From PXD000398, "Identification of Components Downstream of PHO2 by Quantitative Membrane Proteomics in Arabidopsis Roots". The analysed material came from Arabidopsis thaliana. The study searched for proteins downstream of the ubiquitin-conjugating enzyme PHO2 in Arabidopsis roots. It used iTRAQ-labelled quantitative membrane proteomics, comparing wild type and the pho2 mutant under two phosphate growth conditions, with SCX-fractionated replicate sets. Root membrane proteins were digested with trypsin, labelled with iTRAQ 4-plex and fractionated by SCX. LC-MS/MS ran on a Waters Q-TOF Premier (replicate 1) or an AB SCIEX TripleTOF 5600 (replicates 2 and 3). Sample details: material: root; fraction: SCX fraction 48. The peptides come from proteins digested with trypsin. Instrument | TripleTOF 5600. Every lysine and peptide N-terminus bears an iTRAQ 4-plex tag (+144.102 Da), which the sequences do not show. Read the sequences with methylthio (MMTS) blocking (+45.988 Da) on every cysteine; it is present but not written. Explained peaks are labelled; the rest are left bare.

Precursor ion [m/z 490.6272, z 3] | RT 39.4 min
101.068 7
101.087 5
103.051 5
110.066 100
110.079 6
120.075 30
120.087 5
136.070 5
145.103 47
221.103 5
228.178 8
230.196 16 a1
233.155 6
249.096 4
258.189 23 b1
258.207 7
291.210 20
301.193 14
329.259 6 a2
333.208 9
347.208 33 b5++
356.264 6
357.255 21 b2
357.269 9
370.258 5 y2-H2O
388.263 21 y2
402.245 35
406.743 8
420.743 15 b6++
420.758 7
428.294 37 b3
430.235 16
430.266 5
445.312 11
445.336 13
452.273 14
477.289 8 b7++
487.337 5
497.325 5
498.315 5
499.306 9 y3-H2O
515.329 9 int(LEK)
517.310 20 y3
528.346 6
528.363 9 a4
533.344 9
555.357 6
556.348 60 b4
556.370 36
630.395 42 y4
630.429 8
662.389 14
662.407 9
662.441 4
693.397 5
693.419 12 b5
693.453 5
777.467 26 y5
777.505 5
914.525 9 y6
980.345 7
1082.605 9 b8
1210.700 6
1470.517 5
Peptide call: IVAQHFLEKP (confidence 0.99)
Modifications: only the fixed ones
Calculated monoisotopic mass: 1468.8646 Da
Error: -3.3 ppm
Explained intensity: 42%
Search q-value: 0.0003
Order taken from the database: K9-P10